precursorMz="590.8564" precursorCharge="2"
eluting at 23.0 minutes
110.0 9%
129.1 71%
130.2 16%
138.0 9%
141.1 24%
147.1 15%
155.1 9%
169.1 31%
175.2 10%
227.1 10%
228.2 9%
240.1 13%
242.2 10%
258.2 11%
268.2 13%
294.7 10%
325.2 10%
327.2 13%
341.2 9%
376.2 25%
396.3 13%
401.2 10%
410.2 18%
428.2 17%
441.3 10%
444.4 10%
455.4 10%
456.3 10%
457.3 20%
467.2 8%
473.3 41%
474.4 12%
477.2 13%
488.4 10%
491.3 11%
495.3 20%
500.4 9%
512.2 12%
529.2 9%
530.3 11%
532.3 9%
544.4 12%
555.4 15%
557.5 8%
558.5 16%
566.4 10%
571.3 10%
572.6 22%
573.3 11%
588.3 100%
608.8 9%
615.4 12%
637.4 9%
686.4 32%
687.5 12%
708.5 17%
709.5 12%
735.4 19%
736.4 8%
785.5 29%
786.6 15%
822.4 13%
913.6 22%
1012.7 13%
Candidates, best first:
1. APVKVAAAPTQK [99%]
Modifications: none
Chemical formula: C53H93N15O15
Calculated monoisotopic mass: 1179.6976 Da
Precursor mass error: +0.6 ppm
Bonds covered: 10 of 11
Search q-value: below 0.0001
Order not fixed by the main ion series: T10-Q11
Assignments: [(129.1, "y1-H2O"), (473.3, "y4"), (686.4, "y7"), (169.1, "b2"), (785.5, "y8"), (376.2, "y3"), (141.1, "a2"), (913.6, "y9"), (495.3, "b5"), (457.3, "y9 2+"), (708.5, "b8"), (555.4, "y11 2+"), (786.6, "y8 isotope"), (147.1, "y1"), (1012.7, "y10"), (396.3, "b4"), (268.2, "b3"), (240.1, "a3"), (615.4, "y6"), (474.4, "y4 isotope"), (687.5, "y7 isotope"), (544.4, "y5"), (258.2, "y2-NH3"), (456.3, "y4-NH3"), (566.4, "b6"), (637.4, "b7")]

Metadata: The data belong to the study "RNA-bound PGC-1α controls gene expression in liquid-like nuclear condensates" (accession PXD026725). Source species: Mus musculus. The enzyme used for digestion was trypsin. Low-resolution MS/MS; allow 0.5 m/z on fragment masses.